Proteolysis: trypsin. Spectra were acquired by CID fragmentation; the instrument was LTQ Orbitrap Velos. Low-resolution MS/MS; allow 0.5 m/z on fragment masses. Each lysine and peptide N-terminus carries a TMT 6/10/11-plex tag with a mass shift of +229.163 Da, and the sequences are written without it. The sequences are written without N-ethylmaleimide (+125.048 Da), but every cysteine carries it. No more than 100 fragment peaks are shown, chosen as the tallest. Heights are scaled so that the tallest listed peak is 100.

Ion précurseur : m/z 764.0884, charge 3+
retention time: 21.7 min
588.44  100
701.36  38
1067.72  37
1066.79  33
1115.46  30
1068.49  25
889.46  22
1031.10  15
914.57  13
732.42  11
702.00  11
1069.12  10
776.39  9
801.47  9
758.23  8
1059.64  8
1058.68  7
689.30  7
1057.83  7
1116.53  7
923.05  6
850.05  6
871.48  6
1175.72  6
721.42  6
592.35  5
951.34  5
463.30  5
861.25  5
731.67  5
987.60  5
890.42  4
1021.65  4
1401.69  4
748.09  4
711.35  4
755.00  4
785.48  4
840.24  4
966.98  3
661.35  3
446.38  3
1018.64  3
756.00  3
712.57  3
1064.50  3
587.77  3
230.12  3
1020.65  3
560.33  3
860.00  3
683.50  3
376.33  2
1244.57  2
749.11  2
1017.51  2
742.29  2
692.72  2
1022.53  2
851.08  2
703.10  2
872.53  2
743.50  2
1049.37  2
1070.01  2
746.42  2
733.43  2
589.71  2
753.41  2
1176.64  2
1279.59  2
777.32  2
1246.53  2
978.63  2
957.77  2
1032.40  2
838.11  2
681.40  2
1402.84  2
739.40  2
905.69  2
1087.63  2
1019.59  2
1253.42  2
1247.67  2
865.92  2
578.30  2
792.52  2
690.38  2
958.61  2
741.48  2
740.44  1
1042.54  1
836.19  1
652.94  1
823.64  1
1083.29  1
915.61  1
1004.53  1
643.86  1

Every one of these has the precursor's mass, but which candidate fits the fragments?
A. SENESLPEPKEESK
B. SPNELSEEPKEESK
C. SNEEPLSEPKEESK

Candidate A, SENESLPEPKEESK. Compare the matched b and y ions: 24 for A, 13 for B and 18 for C.

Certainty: 0.99
Peak identities: y1 376.33, y2 463.30, y3 592.35, y4 721.42, y6 1175.72, y6^2+ 588.44, y8^2+ 701.36, y10^2+ 801.47, y12^2+ 923.05, y13^2+ 987.60, b3 560.33, b4 689.30, b5 776.39, b6 889.46, b8 1115.46, b10^2+ 785.48, b11^2+ 850.05, b12^2+ 914.57, b6-H2O 871.48, a4 661.35, b4 isotope 690.38, b5 isotope 777.32, b6-H2O isotope 872.53, b6 isotope 890.42, b8 isotope 1116.53, y6 isotope 1176.64